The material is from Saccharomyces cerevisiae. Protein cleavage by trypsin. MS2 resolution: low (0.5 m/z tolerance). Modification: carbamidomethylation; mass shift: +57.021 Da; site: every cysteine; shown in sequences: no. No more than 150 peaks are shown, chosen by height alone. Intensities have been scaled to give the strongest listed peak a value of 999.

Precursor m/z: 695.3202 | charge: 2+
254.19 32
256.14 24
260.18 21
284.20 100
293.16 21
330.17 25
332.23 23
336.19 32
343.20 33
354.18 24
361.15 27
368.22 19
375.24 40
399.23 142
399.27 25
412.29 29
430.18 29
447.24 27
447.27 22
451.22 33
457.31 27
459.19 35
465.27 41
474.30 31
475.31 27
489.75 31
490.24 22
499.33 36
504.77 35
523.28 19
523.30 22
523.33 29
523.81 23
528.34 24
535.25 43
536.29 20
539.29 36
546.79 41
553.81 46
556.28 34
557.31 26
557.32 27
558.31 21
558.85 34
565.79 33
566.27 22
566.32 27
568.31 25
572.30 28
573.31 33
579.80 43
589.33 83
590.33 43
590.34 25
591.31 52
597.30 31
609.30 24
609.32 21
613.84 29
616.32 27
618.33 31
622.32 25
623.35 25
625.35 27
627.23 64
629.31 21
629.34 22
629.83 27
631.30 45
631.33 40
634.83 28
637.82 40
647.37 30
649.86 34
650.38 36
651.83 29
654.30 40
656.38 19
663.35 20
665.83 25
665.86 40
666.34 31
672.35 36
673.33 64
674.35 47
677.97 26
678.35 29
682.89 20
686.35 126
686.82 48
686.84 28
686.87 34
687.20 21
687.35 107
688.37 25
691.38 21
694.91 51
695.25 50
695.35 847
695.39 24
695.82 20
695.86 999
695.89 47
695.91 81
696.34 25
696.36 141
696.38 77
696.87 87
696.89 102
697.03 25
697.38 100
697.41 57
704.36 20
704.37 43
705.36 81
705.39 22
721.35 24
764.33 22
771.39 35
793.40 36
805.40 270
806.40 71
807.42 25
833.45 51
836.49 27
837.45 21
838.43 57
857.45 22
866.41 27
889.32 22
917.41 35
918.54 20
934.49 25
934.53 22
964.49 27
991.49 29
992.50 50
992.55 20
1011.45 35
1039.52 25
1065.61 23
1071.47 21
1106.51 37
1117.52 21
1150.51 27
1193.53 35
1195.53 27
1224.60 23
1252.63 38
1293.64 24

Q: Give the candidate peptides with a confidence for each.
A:
1. PVSDWTDDVEAR - confident

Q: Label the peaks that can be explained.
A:
375.24	y3
474.30	y4
589.33	y5
704.37	y6
805.40	y7
991.49	y8
1106.51	y9
1193.53	y10
284.20	b3
399.23	b4
457.31	y4-NH3
572.30	y5-NH3
256.14	a3
806.40	y7 iso1